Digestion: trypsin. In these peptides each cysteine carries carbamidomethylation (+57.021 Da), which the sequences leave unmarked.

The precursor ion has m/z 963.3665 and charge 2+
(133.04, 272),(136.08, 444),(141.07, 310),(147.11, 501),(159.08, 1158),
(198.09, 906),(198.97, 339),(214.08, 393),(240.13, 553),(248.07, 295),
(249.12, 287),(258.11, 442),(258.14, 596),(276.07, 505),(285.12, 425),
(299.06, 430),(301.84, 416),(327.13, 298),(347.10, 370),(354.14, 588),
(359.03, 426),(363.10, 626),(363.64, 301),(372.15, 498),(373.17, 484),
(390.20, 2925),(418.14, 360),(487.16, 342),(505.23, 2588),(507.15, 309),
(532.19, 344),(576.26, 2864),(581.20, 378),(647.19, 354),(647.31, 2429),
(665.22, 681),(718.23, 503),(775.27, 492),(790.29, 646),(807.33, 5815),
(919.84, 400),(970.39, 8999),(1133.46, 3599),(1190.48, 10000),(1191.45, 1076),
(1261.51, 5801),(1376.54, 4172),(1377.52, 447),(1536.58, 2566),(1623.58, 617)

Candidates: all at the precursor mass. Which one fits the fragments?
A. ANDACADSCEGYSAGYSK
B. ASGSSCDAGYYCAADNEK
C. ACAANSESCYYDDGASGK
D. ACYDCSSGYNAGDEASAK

ASGSSCDAGYYCAADNEK, labeled B. Matched fragment ions of the b and y series: 4 for A, 15 for B, 1 for C and 1 for D.

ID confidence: very high, 99%
Annotation: [(147.11, "y1"), (390.20, "y3"), (505.23, "y4"), (576.26, "y5"), (647.31, "y6"), (807.33, "y7"), (970.39, "y8"), (1133.46, "y9"), (1190.48, "y10"), (1261.51, "y11"), (1376.54, "y12"), (1536.58, "y13"), (1623.58, "y14"), (159.08, "b2"), (665.22, "b7"), (258.14, "y2-H2O"), (373.17, "y3-NH3"), (790.29, "y7-NH3"), (141.07, "b2-H2O"), (198.09, "b3-H2O"), (285.12, "b4-H2O"), (372.15, "b5-H2O"), (532.19, "b6-H2O"), (718.23, "b8-H2O"), (775.27, "b9-H2O"), (248.07, "internal SC"), (258.11, "internal AAD"), (276.07, "internal CD"), (327.13, "internal YY"), (347.10, "internal CDA"), (363.10, "internal SCD"), (418.14, "internal CAAD"), (133.04, "imm C(cam)"), (136.08, "imm Y")]